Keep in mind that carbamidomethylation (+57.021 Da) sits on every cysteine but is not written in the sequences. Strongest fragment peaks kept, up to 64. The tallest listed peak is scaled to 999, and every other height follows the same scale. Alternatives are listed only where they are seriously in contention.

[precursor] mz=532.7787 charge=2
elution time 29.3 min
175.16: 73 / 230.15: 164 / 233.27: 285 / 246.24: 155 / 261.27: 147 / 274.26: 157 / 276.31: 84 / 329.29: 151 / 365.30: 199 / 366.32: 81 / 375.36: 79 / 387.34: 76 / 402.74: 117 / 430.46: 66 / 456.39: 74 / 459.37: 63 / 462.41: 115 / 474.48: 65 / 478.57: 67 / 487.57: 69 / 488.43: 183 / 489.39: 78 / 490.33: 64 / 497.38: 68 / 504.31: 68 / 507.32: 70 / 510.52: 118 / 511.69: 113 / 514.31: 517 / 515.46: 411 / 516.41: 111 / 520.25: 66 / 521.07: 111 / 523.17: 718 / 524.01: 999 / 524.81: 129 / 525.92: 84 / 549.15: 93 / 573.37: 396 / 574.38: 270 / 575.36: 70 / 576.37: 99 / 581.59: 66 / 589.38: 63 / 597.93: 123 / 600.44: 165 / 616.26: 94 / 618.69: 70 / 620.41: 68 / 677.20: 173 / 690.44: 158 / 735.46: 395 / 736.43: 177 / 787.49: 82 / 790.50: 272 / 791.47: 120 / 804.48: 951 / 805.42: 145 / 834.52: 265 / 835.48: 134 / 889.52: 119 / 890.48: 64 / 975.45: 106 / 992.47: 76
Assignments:
mz,ion
175.16,y1 +R
276.31,y2 +T
462.41,y4 +SV
576.37,y5 +N
804.48,y7 +NN
402.74,y7^2
459.37,y8^2 +I
261.27,b2 +FI
787.49,y7-NH3
233.27,a2
690.44,y6 or b6
524.01,prec-H2O^2
805.42,y7 isotope
Plausible peptides: {"FINNNSVTR": "almost certain, 99%"}
Modifications: none
Calculated monoisotopic mass: 1063.5411 Da
Intensity explained: 30%
Backbone bonds with an ion: 6 of 8
Protein match: Cullin-1 (CGI_10027983, K1R8T6)
Position in protein: 404-412
Order taken from the database: S6-V7

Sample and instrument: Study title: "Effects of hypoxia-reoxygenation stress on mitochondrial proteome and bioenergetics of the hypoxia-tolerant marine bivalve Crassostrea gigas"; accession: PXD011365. The sample derives from Magallana gigas. For digestion, trypsin was used. The experiment used CID for fragmentation. Fragment tolerance: 0.5 m/z.